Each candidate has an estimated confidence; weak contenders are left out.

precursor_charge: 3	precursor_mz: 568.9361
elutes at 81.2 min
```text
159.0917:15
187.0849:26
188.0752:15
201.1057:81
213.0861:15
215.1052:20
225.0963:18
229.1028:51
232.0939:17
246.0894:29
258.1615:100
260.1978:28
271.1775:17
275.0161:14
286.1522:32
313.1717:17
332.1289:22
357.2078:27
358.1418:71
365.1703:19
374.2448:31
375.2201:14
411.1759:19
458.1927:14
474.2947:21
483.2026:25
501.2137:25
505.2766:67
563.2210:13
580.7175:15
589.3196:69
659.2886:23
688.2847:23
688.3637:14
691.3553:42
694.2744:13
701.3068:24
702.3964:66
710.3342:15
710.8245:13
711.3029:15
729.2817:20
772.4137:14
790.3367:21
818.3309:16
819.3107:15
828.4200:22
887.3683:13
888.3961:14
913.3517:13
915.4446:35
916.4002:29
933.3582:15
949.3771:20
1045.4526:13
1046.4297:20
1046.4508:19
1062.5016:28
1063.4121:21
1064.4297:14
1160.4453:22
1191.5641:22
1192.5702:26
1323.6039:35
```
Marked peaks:
y2 260.1978
y3 374.2448
y4 505.2766
y5 691.3553
y6 828.4200
y7 915.4446
y8 1062.5016
y9 1191.5641
y11++ 710.3342
b2 286.1522
y3-NH3 357.2078
a2 258.1615
internal PME 358.1418
internal SHW 411.1759
imm. W 159.0917
y9 isotope 1192.5702
Putative peptide: VWPMEFSHWMNIK 0.99
Mods: none
Mass error: -5.1 ppm
Cleavages seen: 9 of 12
Measured neutral mass: 1703.786 Da
Specificity: one end was not made by the enzyme
Order not shown by the fragments: V1-W2, P3-M4, I12-K13

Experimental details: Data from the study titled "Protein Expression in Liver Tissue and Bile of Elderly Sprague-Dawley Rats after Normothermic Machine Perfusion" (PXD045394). The sample was sourced from Rattus norvegicus. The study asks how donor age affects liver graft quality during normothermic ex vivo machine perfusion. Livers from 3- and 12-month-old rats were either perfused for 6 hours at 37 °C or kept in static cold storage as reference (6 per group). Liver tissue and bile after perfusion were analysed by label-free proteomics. Sample conditions: strain: Sprague-Dawley; material: liver tissue. The digestion used trypsin. Acquired on impact II.